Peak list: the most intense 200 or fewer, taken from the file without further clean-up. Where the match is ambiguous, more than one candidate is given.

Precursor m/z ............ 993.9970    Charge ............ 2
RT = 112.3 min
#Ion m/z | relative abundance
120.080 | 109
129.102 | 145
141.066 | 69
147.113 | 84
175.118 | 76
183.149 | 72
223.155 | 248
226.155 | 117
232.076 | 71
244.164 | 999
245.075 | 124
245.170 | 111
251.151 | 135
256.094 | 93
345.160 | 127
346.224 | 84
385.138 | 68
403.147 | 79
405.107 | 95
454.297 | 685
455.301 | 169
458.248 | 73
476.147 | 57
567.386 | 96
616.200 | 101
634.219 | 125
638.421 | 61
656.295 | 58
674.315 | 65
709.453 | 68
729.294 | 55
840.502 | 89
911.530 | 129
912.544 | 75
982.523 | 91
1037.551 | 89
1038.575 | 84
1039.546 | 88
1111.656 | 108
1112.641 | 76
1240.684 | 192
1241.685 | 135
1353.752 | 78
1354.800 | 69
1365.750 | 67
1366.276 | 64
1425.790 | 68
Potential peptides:
1) GTDEC(+57.02)AIESIAMAAIPIPK: very strong
Monoisotopic mass: 1985.9802 Da
Mass error: -0.4 ppm
Backbone bonds with an ion: 12 of 18
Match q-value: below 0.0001
Species: Rattus norvegicus
Measured neutral mass: 1985.979 Da
Matched peaks: [(129.102, "y1-18"), (141.066, "b2-18"), (147.113, "y1"), (226.155, "y2-18"), (232.076, "int C(+57.02)A"), (244.164, "y2"), (245.075, "int DE"), (245.170, "y2 isotope"), (256.094, "b3-18"), (345.160, "int C(+57.02)AI"), (385.138, "b4-18"), (403.147, "b4"), (405.107, "int DEC(+57.02)"), (454.297, "y4"), (455.301, "y4 isotope"), (476.147, "int DEC(+57.02)A"), (567.386, "y5"), (616.200, "b6-18"), (634.219, "b6"), (638.421, "y6"), (709.453, "y7"), (729.294, "b7-18"), (840.502, "y8"), (911.530, "y9"), (1111.656, "y11"), (1240.684, "y12"), (1241.685, "y12 isotope"), (1353.752, "y13")]

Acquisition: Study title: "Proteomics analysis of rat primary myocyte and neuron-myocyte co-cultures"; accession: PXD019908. The biological material was derived from Rattus norvegicus. The proteins had been digested by trypsin. Which instrument? Q Exactive.